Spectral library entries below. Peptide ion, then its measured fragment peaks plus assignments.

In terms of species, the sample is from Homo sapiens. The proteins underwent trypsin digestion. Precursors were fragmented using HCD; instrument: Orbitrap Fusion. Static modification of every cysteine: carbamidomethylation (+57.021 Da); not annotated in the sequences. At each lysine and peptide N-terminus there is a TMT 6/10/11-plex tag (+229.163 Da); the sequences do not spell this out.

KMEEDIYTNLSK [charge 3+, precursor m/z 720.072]
(120.080 2%) (136.075 17%)[imm(Y)] (155.081 2%) (173.149 2%) (175.118 4%)
(175.155 2%) (186.153 1%) (188.158 2%) (200.139 3%) (216.098 3%)[int(TN)]
(226.284 1%) (227.102 2%) (230.170 31%)[whole tag] (237.122 2%) (248.180 7%)
(280.219 1%) (283.103 1%) (284.122 1%) (294.217 3%)[b1++] (306.182 1%)
(343.254 2%) (345.739 2%) (359.736 2%)[b2++] (376.275 16%)[y1] (410.261 4%)
(424.257 4%)[b3++] (430.292 3%) (463.306 26%)[y2] (474.782 4%) (485.751 2%)
(488.780 5%)[b4++] (497.291 2%) (497.785 2%) (510.300 6%) (537.285 2%)[b5-H2O++]
(543.369 2%) (545.792 7%) (546.292 100%)[b5++] (559.287 2%) (576.390 13%)[y3]
(586.375 2%) (587.433 3%)[b1] (588.836 4%) (602.340 3%) (602.835 16%)[b6++]
(607.293 6%) (656.387 1%) (657.374 2%) (658.397 5%) (670.367 5%)
(673.404 2%)[y4-NH3] (683.867 1%) (684.366 11%)[b7++] (690.433 14%)[y4] (701.403 2%)
(705.373 2%) (712.883 3%) (714.063 2%)[prec-H2O+++] (714.402 5%)[prec-NH3+++] (715.415 2%)
(718.462 1%)[b2] (725.885 7%)[b8-H2O++] (734.891 4%)[b8++] (773.468 1%)[y5-H2O] (774.457 2%)[y5-NH3]
(780.351 1%) (782.908 2%)[b9-H2O++] (783.405 2%)[b9-NH3++] (791.482 18%)[y5] (791.906 4%)[b9++]
(792.459 5%) (802.440 1%) (843.476 4%) (847.523 2%) (848.469 1%)
(858.402 5%) (894.381 2%) (933.459 2%) (934.455 4%) (936.465 4%)
(954.542 10%)[y6] (957.516 4%) (971.489 4%) (976.549 2%)[b4] (992.533 3%)
(994.025 2%) (1000.536 3%) (1001.033 5%) (1049.561 1%) (1050.590 1%)[y7-NH3]
(1057.446 4%) (1067.636 4%)[y7] (1084.566 2%) (1091.578 17%)[b5] (1176.662 1%)[a6]
(1182.644 2%)[y8] (1204.661 6%)[b6] (1339.731 1%)[a7] (1367.710 3%)[b7] (1582.803 1%)[b9]
Est. probability: 99%

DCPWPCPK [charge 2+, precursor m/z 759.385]
(120.080 3%) (133.042 4%)[imm(C(cam))] (136.075 7%) (158.091 3%) (159.091 7%)[imm(W)]
(173.149 8%) (175.118 19%) (175.156 7%) (176.159 7%) (183.112 3%)
(186.151 5%) (188.159 9%) (199.070 3%) (201.122 3%) (226.119 6%)
(226.285 4%) (229.166 3%) (230.094 5%) (230.170 100%)[whole tag] (247.195 4%)
(248.180 13%) (256.142 5%) (258.089 11%) (273.212 9%) (284.138 5%)
(303.222 4%) (316.202 6%) (317.200 5%)[a1] (318.208 3%) (319.208 3%)
(330.232 3%) (331.215 13%) (343.252 5%) (345.196 41%)[b1] (351.202 3%)
(358.228 6%) (365.199 5%) (374.257 5%) (376.275 22%)[y1] (383.202 9%)
(400.229 15%) (402.253 29%) (414.216 3%) (415.246 5%) (430.285 3%)
(444.169 6%)[int(CPW)] (467.277 5%) (472.246 9%) (472.323 3%) (473.327 79%)[y2]
(477.231 27%)[a2] (487.337 5%) (500.334 4%) (505.226 36%)[b2] (511.269 4%)
(515.339 27%) (528.334 6%) (531.335 11%) (573.282 4%) (576.285 4%)
(602.275 19%)[b3] (633.358 11%)[y3] (660.365 3%) (672.373 7%) (714.428 6%)
(714.911 3%) (722.928 5%) (728.933 4%) (729.406 11%) (730.410 82%)[y4]
(732.408 4%) (736.904 4%) (750.391 4%) (788.356 34%)[b4] (828.462 4%)
(863.388 5%) (916.485 8%)[y5] (925.474 3%) (943.489 11%) (989.526 9%)
(1002.497 28%) (1013.542 11%)[y6] (1017.441 8%)[a6] (1045.437 8%)[b6] (1115.572 4%)
(1117.591 4%) (1173.585 6%) (1186.606 6%) (1287.671 5%) (1288.639 6%)
(1289.619 3%) (1342.665 4%) (1343.661 5%) (1344.689 3%) (1345.630 3%)
(1358.727 6%) (1359.700 20%) (1360.673 32%) (1363.666 13%) (1364.645 6%)
Est. probability: 99%

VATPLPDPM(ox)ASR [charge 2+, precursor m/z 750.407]
(155.082 4%) (157.061 4%) (158.092 3%)[y1-NH3] (171.076 5%) (173.150 5%)
(175.118 14%)[y1] (175.157 5%) (181.097 4%) (183.076 11%) (183.149 9%)
(186.153 4%) (188.159 8%) (199.071 10%) (211.143 9%) (213.086 3%)
(217.082 7%) (226.279 11%) (227.103 4%) (230.170 100%)[whole tag] (245.096 3%)
(245.125 4%)[y2-NH3] (248.181 6%) (284.123 4%) (287.191 6%) (301.243 20%)[a1]
(312.118 13%) (329.238 23%)[b1] (331.171 3%) (344.214 6%) (371.157 4%)
(372.279 3%)[a2] (376.275 45%) (399.148 9%) (400.273 22%)[b2] (407.272 5%)
(408.724 4%) (445.261 15%) (450.164 6%) (455.280 6%) (457.296 4%)
(468.174 5%) (473.254 44%) (475.345 6%) (483.314 3%)[b3-H2O] (485.248 5%)
(487.312 4%) (495.265 4%) (496.255 7%) (501.323 30%)[b3] (504.334 25%)
(513.276 90%)[y5-CH4SO] (544.367 5%) (558.346 13%) (572.358 3%) (577.277 22%)[y5]
(585.343 3%) (586.338 31%) (590.371 12%) (603.396 17%) (683.462 6%)[a5]
(686.402 14%) (711.462 14%)[b5] (714.396 48%) (716.491 4%) (717.884 11%)
(718.403 26%)[prec-CH4SO++] (727.441 18%) (740.490 15%) (741.483 5%) (741.930 3%)
(742.423 4%) (786.490 45%) (811.457 3%) (813.538 30%) (882.522 3%)
(884.575 6%) (896.536 4%) (897.525 6%) (910.536 9%) (914.550 7%)
(923.536 27%)[b7] (935.489 11%)[y9-CH4SO] (979.549 4%) (1025.559 4%) (1027.633 5%)
(1036.522 4%) (1107.553 8%) (1108.589 4%) (1206.649 5%) (1270.714 5%)
(1271.693 4%) (1277.678 5%) (1278.672 9%) (1280.676 8%) (1296.754 6%)
(1298.771 6%) (1324.704 3%) (1325.729 5%) (1341.763 9%) (1342.754 24%)
Est. probability: 98%

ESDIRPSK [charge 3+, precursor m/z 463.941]
(132.069 2%) (173.150 1%) (185.103 3%) (188.159 3%) (211.144 2%)
(225.756 1%) (226.260 5%) (230.170 23%)[whole tag] (248.183 1%) (253.166 23%)
(270.191 7%)[int(IR)] (277.149 1%) (278.175 2%) (280.685 8%)[y3++] (283.359 1%)
(331.218 3%)[a1] (350.221 5%)[y4-NH3++] (358.734 5%)[y4++] (358.788 1%) (359.211 7%)[b1]
(376.277 9%)[y1] (385.751 1%) (401.734 2%) (403.235 2%) (414.776 4%)
(415.276 100%)[y5++] (418.251 3%)[a2] (444.260 2%) (446.245 7%)[b2] (472.289 6%)
(489.289 11%) (516.305 4%)[y7++] (516.779 9%) (542.357 1%) (543.258 2%)[b3-H2O]
(559.354 2%) (560.361 47%)[y3] (561.271 89%)[b3] (562.380 1%) (580.825 3%)
(600.377 2%) (603.323 1%) (607.838 2%) (608.329 3%) (609.341 2%)
(609.829 1%) (616.343 6%) (616.846 20%) (646.358 2%) (671.419 4%)
(672.424 10%) (674.329 2%) (675.417 4%) (691.382 4%) (699.436 5%)[y4-NH3]
(779.127 1%) (813.449 1%) (878.437 1%) (1003.515 1%) (1016.905 1%)
(1058.546 2%) (1059.515 1%) (1075.556 5%) (1077.562 3%) (1079.587 1%)
(1080.584 2%) (1082.577 2%) (1423.326 1%)
Est. probability: 99%

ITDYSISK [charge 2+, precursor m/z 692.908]
(120.080 3%) (133.043 3%) (136.075 7%)[imm(Y)] (155.081 2%) (156.122 2%)
(157.132 1%) (158.091 2%) (158.130 2%) (173.149 6%) (175.118 9%)
(175.156 5%) (186.152 4%) (188.159 7%) (217.081 2%)[int(TD)] (219.151 1%)
(226.117 1%) (226.264 4%) (229.164 4%) (230.169 100%)[whole tag] (248.180 16%)
(267.108 1%) (273.117 1%) (290.145 2%) (306.181 1%) (313.243 1%)
(315.258 21%)[a1] (330.269 1%) (343.253 21%)[b1] (376.275 23%)[y1] (400.272 2%)
(403.228 2%) (416.302 2%)[a2] (444.301 7%)[b2] (448.274 1%) (449.165 2%)
(456.750 3%) (462.310 2%) (463.306 25%)[y2] (467.173 1%)[int(TDYS)] (475.344 3%)
(477.577 1%) (485.265 2%) (487.331 2%) (515.299 2%) (532.293 2%)
(541.316 2%)[b3-H2O] (558.322 2%) (559.327 38%)[b3] (576.391 9%)[y3] (578.292 5%)
(590.365 2%) (598.327 1%) (605.277 3%) (612.321 3%) (613.856 2%)
(642.814 2%) (646.302 3%) (653.668 1%) (663.424 14%)[y4] (666.852 2%)
(667.350 2%) (670.894 2%) (671.384 2%) (680.847 2%) (681.353 2%)
(683.899 3%)[prec-H2O++] (722.390 9%)[b4] (746.869 2%) (760.863 2%) (765.410 1%)
(781.430 3%)[a5] (786.485 2%) (791.414 5%)[b5-H2O] (807.424 2%) (808.428 3%)
(809.421 17%)[b5] (813.417 1%) (819.410 1%) (825.427 1%) (826.485 22%)[y5]
(885.439 1%) (888.457 1%) (894.515 3%)[a6] (904.495 4%)[b6-H2O] (922.508 7%)[b6]
(941.513 8%)[y6] (991.521 1%)[b7-H2O] (998.527 2%) (1009.535 5%)[b7] (1024.546 2%)[y7-H2O]
(1026.549 1%) (1027.547 4%) (1028.564 1%) (1041.559 1%) (1042.558 20%)[y7]
(1155.643 5%) (1209.670 4%) (1212.682 3%) (1226.681 10%) (1227.680 27%)
Est. probability: 99%